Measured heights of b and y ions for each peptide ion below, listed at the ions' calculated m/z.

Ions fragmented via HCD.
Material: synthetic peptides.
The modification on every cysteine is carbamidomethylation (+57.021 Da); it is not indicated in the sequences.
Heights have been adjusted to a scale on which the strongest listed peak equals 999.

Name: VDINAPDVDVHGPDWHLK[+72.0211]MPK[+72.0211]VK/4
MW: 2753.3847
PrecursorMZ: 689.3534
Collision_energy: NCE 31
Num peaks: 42
147.113 488 y1
215.103 999 b2
246.181 98 y2
292.174 8 y6^3
328.187 82 b3
437.757 57 y6^2
442.230 88 b4
494.299 93 y7^2
513.267 328 b5
527.282 92 y12^3
543.350 444 y4
562.828 141 y8^2
572.968 39 y13^3
588.288 9 b11^2
605.991 165 y14^3
610.320 28 b6
644.333 74 y15^3
655.868 438 y9^2
665.325 34 b13^2
674.391 193 y5
677.356 42 y16^3
713.382 40 y10^2
715.698 81 y17^3
748.049 674 y18^3
770.372 21 b20^3
771.728 189 y19^3
790.419 434 y12^2
809.742 89 y20^3
847.437 116 y21^3
858.948 753 y13^2
874.507 247 y6
939.442 96 b9
965.996 234 y15^2
987.591 225 y7
1015.530 226 y16^2
1073.043 254 y17^2
1121.570 603 y18^2
1157.089 203 y19^2
1214.110 62 y20^2
1310.729 79 y9
1579.830 12 y12
1716.889 22 y13

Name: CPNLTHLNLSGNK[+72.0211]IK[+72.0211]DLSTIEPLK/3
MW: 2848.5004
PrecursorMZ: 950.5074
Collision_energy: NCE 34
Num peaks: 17
147.113 260 y1
260.197 126 y2
357.250 999 y3
486.292 249 y4
599.376 99 y5
604.298 14 b11^2
608.345 53 y10^2
664.887 13 y11^2
700.424 160 y6
787.456 350 y7
900.540 255 y8
1015.567 527 y9
1207.589 85 b11
1215.683 733 y10
1328.767 255 y11
1528.883 25 y12
1786.980 23 y15

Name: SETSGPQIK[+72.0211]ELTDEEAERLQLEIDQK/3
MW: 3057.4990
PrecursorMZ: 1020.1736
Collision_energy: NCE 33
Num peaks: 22
147.113 364 y1
217.082 999 b2
275.171 938 y2
318.130 369 b3
390.198 469 y3
503.282 383 y4
632.325 197 y5
687.294 136 b7
745.409 187 y6
800.378 117 b8
800.912 136 y13^2
908.950 148 y15^2
965.492 261 y16^2
1030.013 719 y17^2
1130.071 910 y18^2
1186.613 562 y19^2
1242.621 167 b11
1299.169 241 y21^2
1327.680 280 y22^2
1342.733 166 y11
1371.196 194 y23^2
1600.818 251 y13

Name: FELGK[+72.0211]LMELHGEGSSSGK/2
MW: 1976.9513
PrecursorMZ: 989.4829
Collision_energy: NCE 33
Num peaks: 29
147.113 179 y1
204.134 154 y2
277.118 910 b2
291.166 193 y3
378.198 193 y4
390.202 178 b3
447.224 55 b4
465.230 72 y5
522.252 280 y6
647.340 146 b5
651.294 119 y7
708.316 999 y8
760.424 77 b6
766.375 71 y14^2
794.885 307 y15^2
845.375 802 y9
851.427 335 y16^2
891.464 48 b7
915.949 47 y17^2
958.459 553 y10
1087.501 464 y11
1133.591 47 b9
1218.542 977 y12
1270.650 114 b10
1327.672 46 b11
1331.626 986 y13
1531.742 95 y14
1588.764 375 y15
1701.848 140 y16

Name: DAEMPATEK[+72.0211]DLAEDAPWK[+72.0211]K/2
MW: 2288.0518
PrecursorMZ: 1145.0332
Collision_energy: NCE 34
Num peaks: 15
147.113 199 y1
187.071 859 b2
316.114 976 b3
347.229 617 y2
447.154 54 b4
533.308 134 y3
630.361 999 y4
701.398 518 y5
816.425 142 y6
945.468 142 y7
1016.505 171 y8
1129.589 119 y9
1244.616 187 y10
1444.732 117 y11
1842.912 112 y15

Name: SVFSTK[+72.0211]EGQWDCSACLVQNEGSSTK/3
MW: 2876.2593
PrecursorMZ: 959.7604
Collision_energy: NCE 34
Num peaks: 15
147.113 362 y1
187.108 487 b2
248.160 245 y2
334.176 144 b3
335.193 277 y3
422.225 265 y4
479.246 471 y5
608.289 236 y6
722.332 899 y7
850.390 895 y8
851.415 384 b7
949.458 999 y9
1036.495 231 b9
1062.543 488 y10
1222.574 747 y11

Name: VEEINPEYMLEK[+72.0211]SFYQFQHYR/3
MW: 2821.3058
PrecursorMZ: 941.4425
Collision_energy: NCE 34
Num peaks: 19
175.119 544 y1
229.118 999 b2
338.182 211 y2
358.161 749 b3
471.245 46 b4
475.241 307 y3
603.300 202 y4
738.357 51 y10^2
750.368 300 y5
878.427 329 y6
1006.472 55 y14^2
1041.490 350 y7
1119.520 128 y16^2
1188.558 388 y8
1275.591 714 y9
1475.707 410 y10
1604.749 299 y11
1717.833 215 y12
1848.874 84 y13

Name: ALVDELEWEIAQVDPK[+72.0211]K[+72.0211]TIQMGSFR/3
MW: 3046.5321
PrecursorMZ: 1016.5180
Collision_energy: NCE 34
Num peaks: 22
175.119 285 y1
185.128 239 b2
284.197 73 b3
322.187 71 y2
466.241 337 y4
528.266 112 b5
597.281 312 y5
641.350 112 b6
670.356 78 y10^2
718.882 553 y11^2
725.340 544 y6
770.393 271 b7
838.424 276 y7
939.472 895 y8
956.472 114 b8
1085.515 372 b9
1139.580 576 y18^2
1139.588 576 y9
1339.704 102 y10
1436.757 999 y11
1551.784 250 y12
1650.852 136 y13

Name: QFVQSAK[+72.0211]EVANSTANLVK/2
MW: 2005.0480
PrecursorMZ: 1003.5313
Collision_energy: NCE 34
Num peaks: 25
147.113 282 y1
246.181 215 y2
276.134 999 b2
359.265 165 y3
375.203 924 b3
473.308 394 y4
503.261 128 b4
544.345 336 y5
545.282 166 b9^2
573.312 72 y11^2
645.393 315 y6
661.330 100 b6
732.425 346 y7
816.434 97 y15^2
824.402 57 b15^2
846.468 541 y8
917.505 935 y9
990.489 97 b8
1016.573 748 y10
1145.616 775 y11
1345.732 551 y12
1416.769 358 y13
1503.801 596 y14
1631.860 233 y15
1730.928 122 y16

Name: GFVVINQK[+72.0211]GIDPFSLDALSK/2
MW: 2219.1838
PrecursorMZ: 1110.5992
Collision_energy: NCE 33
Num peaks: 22
147.113 88 y1
205.097 328 b2
234.145 166 y2
304.166 999 b3
347.229 83 y3
403.234 338 b4
418.266 208 y4
516.318 53 b5
533.293 167 y5
646.377 90 y6
733.409 145 y7
744.398 69 b13^2
758.420 30 b7
880.477 26 y8
901.970 24 b16^2
977.530 843 y9
1092.557 241 y10
1205.641 64 y11
1262.663 369 y12
1462.779 161 y13
1574.821 49 b14
1704.880 85 y15